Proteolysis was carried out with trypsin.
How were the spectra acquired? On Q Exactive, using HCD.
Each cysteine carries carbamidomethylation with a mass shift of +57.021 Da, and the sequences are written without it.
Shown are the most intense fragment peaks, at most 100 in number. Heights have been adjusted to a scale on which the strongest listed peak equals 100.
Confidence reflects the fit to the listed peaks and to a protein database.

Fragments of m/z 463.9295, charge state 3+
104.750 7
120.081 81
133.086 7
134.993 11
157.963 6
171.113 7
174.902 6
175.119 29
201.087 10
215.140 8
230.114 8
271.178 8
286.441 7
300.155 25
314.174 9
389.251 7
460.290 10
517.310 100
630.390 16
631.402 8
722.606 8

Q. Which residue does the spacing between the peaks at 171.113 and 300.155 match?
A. Gap 129.042: glutamate (E), residue mass 129.043.

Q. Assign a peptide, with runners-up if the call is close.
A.
#1 LGELAEFLGATLR - confident, 99%

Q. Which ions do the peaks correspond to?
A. 175.12 -> y1, 389.25 -> y3, 460.29 -> y4, 517.31 -> y5, 630.39 -> y6, 171.11 -> b2, 300.16 -> b3, 271.18 -> y2-NH3, 201.09 -> internal AE, 215.14 -> internal TL, 230.11 -> internal GAT, 314.17 -> internal ELA, 120.08 -> F immonium

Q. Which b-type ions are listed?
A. b2 and b3.

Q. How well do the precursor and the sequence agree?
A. The calculated m/z is 463.9294, so the error is +0.2 ppm.

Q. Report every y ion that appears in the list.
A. y1, y3, y4, y5 and y6.